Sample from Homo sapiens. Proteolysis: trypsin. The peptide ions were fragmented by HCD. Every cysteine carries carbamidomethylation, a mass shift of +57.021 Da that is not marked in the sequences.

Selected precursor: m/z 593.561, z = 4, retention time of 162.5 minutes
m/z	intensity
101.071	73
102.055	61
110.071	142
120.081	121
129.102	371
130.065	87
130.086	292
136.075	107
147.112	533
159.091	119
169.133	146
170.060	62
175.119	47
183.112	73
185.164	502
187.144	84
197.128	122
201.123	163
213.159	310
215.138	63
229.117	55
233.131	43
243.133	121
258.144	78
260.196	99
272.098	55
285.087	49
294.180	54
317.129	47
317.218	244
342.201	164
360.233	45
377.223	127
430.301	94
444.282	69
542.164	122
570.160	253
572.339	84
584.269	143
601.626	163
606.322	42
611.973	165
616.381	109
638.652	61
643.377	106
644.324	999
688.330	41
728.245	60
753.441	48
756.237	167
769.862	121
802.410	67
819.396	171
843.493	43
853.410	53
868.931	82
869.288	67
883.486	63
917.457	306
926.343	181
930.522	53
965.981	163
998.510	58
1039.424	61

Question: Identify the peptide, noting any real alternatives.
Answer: VLEVPPVVYSRQEQEEEGRK (prob. 0.99)

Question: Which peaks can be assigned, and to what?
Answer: 147.112: y1 | 360.233: y3 | 688.330: y11²⁺ | 769.862: y12²⁺ | 819.396: y13²⁺ | 868.931: y14²⁺ | 917.457: y15²⁺ | 611.973: y15³⁺ | 965.981: y16²⁺ | 644.324: y16³⁺ | 213.159: b2 | 342.201: b3 | 129.102: y1-H2O | 130.086: y1-NH3 | 185.164: a2 | 169.133: int VP-CO | 197.128: int VP | 201.123: int EV-CO | 215.138: int LE-CO | 229.117: int EV | 243.133: int LE | 294.180: int VPP | 101.071: imm Q | 102.055: imm E | 136.075: imm Y

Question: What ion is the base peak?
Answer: The ion observed at m/z 644.324 is y16³⁺. It represents the last 16 residues (PPVVYSRQEQEEEGRK), charge 3+.